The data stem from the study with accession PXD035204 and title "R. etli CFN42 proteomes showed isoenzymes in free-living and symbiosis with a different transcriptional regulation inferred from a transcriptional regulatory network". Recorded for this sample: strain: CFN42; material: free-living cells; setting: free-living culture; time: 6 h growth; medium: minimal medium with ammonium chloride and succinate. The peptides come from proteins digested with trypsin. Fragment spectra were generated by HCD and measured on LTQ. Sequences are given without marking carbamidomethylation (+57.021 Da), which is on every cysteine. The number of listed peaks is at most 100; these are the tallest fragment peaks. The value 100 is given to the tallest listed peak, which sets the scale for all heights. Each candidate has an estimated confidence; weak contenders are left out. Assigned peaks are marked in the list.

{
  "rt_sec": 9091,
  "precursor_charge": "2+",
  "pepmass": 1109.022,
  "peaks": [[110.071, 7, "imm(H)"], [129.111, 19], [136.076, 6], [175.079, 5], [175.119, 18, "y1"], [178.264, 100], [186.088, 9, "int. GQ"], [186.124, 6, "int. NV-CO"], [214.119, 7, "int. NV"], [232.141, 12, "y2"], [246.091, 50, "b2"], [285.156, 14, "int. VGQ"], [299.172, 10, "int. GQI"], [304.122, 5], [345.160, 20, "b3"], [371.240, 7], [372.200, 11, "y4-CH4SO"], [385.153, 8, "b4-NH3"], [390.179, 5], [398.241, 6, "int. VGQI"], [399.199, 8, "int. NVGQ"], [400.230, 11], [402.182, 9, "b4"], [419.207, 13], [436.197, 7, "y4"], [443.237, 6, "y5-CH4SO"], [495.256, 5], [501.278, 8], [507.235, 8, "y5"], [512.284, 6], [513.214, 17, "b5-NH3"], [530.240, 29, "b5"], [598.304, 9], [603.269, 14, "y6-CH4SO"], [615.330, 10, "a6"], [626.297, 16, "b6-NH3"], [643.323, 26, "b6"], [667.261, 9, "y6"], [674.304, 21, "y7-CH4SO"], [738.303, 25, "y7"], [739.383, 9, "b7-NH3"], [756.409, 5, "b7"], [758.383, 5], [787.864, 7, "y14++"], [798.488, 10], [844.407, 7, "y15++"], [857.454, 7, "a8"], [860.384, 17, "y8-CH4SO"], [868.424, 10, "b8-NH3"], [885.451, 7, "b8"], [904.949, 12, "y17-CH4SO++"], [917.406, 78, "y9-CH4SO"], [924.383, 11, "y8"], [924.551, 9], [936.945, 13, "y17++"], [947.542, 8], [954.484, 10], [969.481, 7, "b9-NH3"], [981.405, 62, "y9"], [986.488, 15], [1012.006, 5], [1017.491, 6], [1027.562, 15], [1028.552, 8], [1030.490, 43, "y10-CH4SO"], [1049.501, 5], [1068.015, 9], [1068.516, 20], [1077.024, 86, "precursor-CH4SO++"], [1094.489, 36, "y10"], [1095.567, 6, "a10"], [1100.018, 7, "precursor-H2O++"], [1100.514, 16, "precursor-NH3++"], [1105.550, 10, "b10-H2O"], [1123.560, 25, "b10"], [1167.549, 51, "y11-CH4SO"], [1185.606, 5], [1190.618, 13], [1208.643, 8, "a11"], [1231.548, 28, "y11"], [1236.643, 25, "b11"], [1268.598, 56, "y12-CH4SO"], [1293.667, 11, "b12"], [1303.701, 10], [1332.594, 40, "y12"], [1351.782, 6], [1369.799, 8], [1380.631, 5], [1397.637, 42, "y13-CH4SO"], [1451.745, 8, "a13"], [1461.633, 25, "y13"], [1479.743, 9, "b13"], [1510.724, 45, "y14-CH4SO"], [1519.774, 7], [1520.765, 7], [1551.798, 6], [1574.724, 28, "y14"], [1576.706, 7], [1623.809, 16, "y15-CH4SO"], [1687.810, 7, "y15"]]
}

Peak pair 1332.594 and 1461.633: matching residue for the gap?
The match is glutamate (E): gap 129.039, residue mass 129.043.

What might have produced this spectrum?
  MNVGQILETHLGWACAGM[Oxidation]GR: 0.99

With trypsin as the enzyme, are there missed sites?
No site was missed.

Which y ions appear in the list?
y1, y2, y4, y5, y6, y7, y8, y9, y10, y11, y12, y13, y14, y15 and y17.

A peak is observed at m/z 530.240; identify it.
m/z 530.240 corresponds to b5, i.e. the first 5 residues (MNVGQ), charge 1+.